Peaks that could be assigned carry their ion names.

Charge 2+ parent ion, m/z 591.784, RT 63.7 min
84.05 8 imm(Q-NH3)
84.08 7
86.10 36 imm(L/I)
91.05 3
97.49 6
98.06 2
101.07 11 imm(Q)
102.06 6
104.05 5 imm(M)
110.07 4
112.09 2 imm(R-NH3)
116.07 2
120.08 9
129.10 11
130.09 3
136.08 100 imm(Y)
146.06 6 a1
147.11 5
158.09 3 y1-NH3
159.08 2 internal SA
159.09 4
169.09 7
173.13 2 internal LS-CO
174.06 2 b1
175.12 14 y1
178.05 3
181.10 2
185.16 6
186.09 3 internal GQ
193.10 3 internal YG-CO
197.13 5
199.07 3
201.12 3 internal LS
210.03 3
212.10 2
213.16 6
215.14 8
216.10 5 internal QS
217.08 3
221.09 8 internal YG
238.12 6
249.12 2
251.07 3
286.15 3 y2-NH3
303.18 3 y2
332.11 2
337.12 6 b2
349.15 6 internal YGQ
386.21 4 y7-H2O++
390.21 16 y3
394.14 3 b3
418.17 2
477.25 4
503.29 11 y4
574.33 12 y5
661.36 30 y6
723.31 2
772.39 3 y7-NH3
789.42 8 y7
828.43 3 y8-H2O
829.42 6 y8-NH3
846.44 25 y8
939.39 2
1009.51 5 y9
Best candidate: (+42.01)-MYGQSALSQR (confidence 99%)
Modified residues: acetylation on the N-terminus | Chemical formula: C49H79N15O17S | Calculated mass: 1181.5499 Da | Explained intensity: 72% | Backbone bonds with an ion: 9 of 9 | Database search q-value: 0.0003 | Measured neutral mass: 1181.553 Da

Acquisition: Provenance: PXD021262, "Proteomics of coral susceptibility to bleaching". Experimental condition: organism: Montipora capitata; material: coral tissue and skeletal matrix. The enzyme used for digestion was trypsin. Acquired on Q Exactive with HCD.